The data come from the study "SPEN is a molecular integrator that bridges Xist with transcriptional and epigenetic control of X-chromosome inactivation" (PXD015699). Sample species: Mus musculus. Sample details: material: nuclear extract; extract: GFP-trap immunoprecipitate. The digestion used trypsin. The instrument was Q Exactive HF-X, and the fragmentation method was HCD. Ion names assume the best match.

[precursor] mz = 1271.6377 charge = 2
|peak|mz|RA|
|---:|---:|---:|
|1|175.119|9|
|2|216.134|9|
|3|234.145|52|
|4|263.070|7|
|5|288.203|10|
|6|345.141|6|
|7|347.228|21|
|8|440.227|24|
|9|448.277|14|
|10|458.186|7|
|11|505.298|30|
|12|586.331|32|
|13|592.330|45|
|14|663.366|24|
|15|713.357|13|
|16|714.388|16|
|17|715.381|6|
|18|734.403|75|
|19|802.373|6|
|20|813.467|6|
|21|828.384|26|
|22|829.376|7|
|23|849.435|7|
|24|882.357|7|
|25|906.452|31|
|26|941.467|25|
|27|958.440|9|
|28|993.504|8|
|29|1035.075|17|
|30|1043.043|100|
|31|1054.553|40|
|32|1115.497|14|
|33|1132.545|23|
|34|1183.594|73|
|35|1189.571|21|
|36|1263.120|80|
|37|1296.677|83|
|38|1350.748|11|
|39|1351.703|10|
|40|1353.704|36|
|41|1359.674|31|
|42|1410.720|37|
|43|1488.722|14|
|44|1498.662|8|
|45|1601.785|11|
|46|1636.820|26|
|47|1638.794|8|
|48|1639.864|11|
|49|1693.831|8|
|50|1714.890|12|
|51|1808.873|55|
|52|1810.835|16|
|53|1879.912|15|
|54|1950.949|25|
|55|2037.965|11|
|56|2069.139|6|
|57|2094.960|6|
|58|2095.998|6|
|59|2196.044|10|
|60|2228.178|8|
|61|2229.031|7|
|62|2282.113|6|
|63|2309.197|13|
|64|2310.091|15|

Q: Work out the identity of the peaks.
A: y21++ (1043.043); b12 (1296.677); parent-NH3++ (1263.120); y8 (734.403); b11 (1183.594); b18 (1808.873); y2 (234.145); y6 (592.330); b10 (1054.553); b14 (1410.720); b13 (1353.704); y15 (1359.674); y10 (906.452); y5 (505.298); b8 (828.384); b16 (1636.820); b9 (941.467); b20 (1950.949); y7 (663.366); y12 (1132.545); y13 (1189.571); y3 (347.228); b19 (1879.912); y4 (448.277); y16 (1488.722); b7 (713.357); y18 (1714.890); y17 (1601.785); b21 (2037.965); b23 (2196.044); y2-H2O (216.134); y20++ (993.504); b17 (1693.831); y9 (849.435); b5 (458.186); int TGAD (345.141)

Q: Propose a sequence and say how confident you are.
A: [Acetyl]-ATGADVRDILELGGPEGDAASGTISK
P(correct): 99%
Other possibilities: -

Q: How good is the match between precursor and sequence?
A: theoretical_mz=1271.6352; error=+2.0 ppm.

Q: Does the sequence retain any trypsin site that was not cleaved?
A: Yes; the enzyme missed 1, after R7.